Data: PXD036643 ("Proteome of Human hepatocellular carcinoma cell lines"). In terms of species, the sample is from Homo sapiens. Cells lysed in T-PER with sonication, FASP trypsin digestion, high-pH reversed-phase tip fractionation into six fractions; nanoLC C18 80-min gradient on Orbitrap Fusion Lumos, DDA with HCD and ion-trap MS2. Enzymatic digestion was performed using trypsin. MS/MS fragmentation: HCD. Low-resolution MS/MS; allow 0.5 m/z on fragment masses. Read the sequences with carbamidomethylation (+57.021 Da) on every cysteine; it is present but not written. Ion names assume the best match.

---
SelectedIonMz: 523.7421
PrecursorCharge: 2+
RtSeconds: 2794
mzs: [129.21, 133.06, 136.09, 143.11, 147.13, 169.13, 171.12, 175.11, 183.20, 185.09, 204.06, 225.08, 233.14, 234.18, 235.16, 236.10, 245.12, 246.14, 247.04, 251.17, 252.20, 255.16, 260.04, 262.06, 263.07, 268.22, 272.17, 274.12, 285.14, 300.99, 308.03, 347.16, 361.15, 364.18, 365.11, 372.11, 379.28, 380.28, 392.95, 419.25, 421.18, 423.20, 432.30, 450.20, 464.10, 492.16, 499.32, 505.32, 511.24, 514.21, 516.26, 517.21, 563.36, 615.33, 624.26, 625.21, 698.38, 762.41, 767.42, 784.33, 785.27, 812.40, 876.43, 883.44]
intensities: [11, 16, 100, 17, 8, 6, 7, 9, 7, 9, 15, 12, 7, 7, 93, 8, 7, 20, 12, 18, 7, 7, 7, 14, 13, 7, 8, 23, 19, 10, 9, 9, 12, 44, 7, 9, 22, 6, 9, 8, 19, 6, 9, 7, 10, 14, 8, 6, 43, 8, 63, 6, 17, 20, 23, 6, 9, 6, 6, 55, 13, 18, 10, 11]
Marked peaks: 147.13 [y1]; 204.06 [y2]; 235.16 [a2]; 245.12 [b2-H2O]; 263.07 [b2]; 364.18 [y3]; 365.11 [y3 13C]; 423.20 [b3]; 511.24 [y4]; 624.26 [y5]; 625.21 [y5 13C]; 767.42 [y6-NH3]; 784.33 [y6]; 785.27 [y6 13C]; 883.44 [y7]
Hits: {"YVCLFCGK": "99%"}
Mods: only the fixed ones
Formula: C47H71N11O12S2
Monoisotopic mass: 1045.4725 Da
Precursor error: -2.7 ppm
Intensity explained: 34%
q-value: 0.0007
Taxon: Homo sapiens
Stretches of unproven order: none